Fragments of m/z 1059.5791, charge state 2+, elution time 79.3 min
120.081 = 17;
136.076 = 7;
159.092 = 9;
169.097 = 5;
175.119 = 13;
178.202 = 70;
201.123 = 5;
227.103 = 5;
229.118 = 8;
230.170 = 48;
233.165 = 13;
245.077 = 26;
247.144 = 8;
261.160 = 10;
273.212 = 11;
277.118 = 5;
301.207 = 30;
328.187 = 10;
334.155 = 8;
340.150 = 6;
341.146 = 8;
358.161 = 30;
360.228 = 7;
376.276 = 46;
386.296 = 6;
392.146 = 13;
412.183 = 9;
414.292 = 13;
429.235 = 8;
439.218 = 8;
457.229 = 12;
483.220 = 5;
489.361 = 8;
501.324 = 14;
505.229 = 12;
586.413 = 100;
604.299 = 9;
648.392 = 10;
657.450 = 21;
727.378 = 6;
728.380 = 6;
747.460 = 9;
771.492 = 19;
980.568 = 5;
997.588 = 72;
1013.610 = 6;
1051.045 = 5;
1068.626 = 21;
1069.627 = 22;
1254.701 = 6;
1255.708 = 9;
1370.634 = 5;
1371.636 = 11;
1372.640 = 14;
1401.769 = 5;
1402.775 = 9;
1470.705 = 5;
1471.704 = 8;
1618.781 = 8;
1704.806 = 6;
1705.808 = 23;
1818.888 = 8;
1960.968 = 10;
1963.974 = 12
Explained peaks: 120.081 Imm-F | 159.092 Imm-W | 169.097 internal-AP | 201.123 internal-DL-CO | 227.103 internal-PE | 229.118 internal-DL | 230.170 tag ion | 233.165 internal-FI-CO | 245.077 b2 | 247.144 internal-VF | 261.160 internal-FI | 328.187 internal-DLV | 334.155 internal-FW | 340.150 b3-H2O | 341.146 internal-PEN | 358.161 b3 | 360.228 internal-LVF | 376.276 y1 | 412.183 internal-APEN | 429.235 a4 | 439.218 b4-H2O | 457.229 b4 | 489.361 y2 | 586.413 y3 | 604.299 b5 | 657.450 y4 | 771.492 y5 | 980.568 y7-NH3 | 997.588 y7 | 1068.626 y8 | 1069.627 y8 isotope | 1254.701 y9 | 1401.769 y10
Assignment: EDLVFIFWAPENAPLK(tmt)
Assignment confidence: 0.99
Modified residues: a TMT 6/10/11-plex tag on K16; Molecular formula: C100[13C]4H153N20[15N]O26; Monoisotopic mass: 2117.1400 Da; Cleavages seen: 13 of 15; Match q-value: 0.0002; From protein: Cofilin-1 (Cfl1, P18760); Position in protein: 97-112; Species: Mus musculus; Order not fixed by the main ion series: E1-D2, P10-E11

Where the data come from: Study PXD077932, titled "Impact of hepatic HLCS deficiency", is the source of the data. Taxonomy: Mus musculus. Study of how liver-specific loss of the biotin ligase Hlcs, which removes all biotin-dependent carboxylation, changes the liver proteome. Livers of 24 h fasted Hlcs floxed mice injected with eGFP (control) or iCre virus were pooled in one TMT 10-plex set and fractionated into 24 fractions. The enzyme used for digestion was trypsin. The measurements used Orbitrap Fusion Lumos as the mass spectrometer and HCD for fragmentation.